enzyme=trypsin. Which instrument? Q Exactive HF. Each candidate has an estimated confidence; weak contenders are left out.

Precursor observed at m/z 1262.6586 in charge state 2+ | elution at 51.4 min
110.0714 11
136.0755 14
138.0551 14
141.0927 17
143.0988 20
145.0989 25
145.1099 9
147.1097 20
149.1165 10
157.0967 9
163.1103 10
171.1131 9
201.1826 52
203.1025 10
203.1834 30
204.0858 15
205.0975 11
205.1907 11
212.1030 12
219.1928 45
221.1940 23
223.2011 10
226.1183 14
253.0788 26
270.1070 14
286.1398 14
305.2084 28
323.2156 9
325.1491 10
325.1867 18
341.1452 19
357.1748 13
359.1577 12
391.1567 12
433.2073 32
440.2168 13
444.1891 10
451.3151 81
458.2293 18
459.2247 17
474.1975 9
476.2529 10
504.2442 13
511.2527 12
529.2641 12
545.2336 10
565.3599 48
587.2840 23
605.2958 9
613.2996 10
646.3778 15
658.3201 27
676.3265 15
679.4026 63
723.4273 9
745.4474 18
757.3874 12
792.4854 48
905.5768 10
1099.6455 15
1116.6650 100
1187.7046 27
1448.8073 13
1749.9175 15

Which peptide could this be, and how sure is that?
FGLDATAVGDEGGFAPNILNNK[iTRAQ8plex]
ID confidence: 99%
Lower-ranked matches: none found

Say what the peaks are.
1116.67: y7, 451.32: y1, 679.40: y3, 792.49: y4, 565.36: y2, 433.21: b4, 658.32: b7-H2O, 1187.70: y8, 587.28: b6-H2O, 325.19: internal-PNI, 1099.65: y7-NH3, 676.33: b7, 1749.92: y14, 286.14: internal-GLD, 504.24: b5, 1448.81: y11, 357.17: internal-GLDA, 359.16: internal-DATA, 757.39: b8-H2O, 212.10: internal-PN, 205.10: b2, 476.25: a5, 905.58: y5, 605.30: b6, 171.11: internal-GL, 157.10: internal-VG